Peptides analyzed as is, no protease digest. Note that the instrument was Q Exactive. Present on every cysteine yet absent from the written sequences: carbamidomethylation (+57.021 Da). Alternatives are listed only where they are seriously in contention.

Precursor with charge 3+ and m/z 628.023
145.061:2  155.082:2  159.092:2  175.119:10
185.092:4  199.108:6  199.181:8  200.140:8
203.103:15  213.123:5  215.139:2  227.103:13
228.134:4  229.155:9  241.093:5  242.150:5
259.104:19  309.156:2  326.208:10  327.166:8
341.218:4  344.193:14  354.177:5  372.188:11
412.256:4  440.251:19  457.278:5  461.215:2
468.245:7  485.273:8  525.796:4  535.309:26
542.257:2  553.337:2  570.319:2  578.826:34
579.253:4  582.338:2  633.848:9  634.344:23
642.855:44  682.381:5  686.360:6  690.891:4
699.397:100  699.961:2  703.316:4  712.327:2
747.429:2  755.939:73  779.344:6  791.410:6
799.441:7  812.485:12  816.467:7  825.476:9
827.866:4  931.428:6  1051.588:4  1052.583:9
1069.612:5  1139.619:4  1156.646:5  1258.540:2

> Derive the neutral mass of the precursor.
1881.047 Da, from (m/z − 1.00728) × 3.

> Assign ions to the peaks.
145.061: b2
155.082: internal-PG
175.119: y1
185.092: internal-SP
200.140: internal-NL-CO
215.139: internal-LT
228.134: internal-NL
241.093: b3-H2O
242.150: internal-LQ
259.104: b3
341.218: internal-NLL
344.193: a4
354.177: b4-H2O
372.188: b4
457.278: a5
468.245: b5-NH3
485.273: b5
535.309: y10(2+)
578.826: y11(2+)
633.848: y12-H2O(2+)
634.344: y12-NH3(2+)
642.855: y12(2+)
686.360: y6-NH3
690.891: y13-NH3(2+)
699.397: y13(2+)
747.429: y14-NH3(2+)
755.939: y14(2+)
799.441: y7-NH3
812.485: y15(2+)
816.467: y7
1052.583: y10-NH3
1069.612: y10
1139.619: y11-NH3
1156.646: y11

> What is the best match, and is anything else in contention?
1) GSNLLLQSPGVLTAARER, probability 99%

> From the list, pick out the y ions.
y1, y7, y10, y11, y12, y13, y14 and y15.